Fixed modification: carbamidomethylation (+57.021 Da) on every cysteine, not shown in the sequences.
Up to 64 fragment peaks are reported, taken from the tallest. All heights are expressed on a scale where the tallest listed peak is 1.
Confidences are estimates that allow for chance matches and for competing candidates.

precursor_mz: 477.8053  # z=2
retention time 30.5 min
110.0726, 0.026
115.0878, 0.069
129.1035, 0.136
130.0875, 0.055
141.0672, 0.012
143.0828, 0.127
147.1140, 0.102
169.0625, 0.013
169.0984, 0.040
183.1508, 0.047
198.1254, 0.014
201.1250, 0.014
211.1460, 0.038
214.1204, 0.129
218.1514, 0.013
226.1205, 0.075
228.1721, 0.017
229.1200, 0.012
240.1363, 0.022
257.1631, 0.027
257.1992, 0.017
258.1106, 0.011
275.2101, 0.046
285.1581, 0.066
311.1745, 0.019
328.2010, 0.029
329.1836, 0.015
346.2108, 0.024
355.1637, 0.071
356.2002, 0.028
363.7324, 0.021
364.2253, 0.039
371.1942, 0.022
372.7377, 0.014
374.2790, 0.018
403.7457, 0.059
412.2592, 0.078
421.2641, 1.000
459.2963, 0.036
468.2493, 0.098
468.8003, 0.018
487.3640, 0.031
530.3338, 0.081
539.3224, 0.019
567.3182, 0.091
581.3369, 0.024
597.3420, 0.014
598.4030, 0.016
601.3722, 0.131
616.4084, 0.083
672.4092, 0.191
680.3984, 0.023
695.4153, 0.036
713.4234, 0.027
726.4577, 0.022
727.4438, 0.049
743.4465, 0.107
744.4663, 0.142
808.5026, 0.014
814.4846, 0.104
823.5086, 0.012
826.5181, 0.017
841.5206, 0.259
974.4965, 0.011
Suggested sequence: IPQELVKK
Match probability: 50%
Other possibilities: IPQEIVKK, 50%
Peak labels under the best match: 129.1035 y1-18, 130.0875 y1-17, 147.1140 y1, 183.1508 a2, 198.1254 internal PQ-28, 211.1460 b2, 226.1205 internal PQ, 228.1721 internal VK, 257.1992 y2-18, 258.1106 internal QE, 275.2101 y2, 355.1637 internal PQE, 363.7324 y6-18^2, 364.2253 y6-17^2, 371.1942 internal QEL, 372.7377 y6^2, 374.2790 y3, 412.2592 y7-18^2, 421.2641 y7^2, 468.2493 b4, 468.8003 precursor-18^2, 487.3640 y4, 567.3182 internal PQELV, 581.3369 b5, 598.4030 y5-18, 616.4084 y5, 680.3984 b6, 695.4153 internal PQELVK, 726.4577 y6-18, 727.4438 y6-17, 744.4663 y6, 808.5026 b7, 823.5086 y7-18, 841.5206 y7

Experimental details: The specimen is from Homo sapiens. For digestion, trypsin was used. Fragmented using HCD.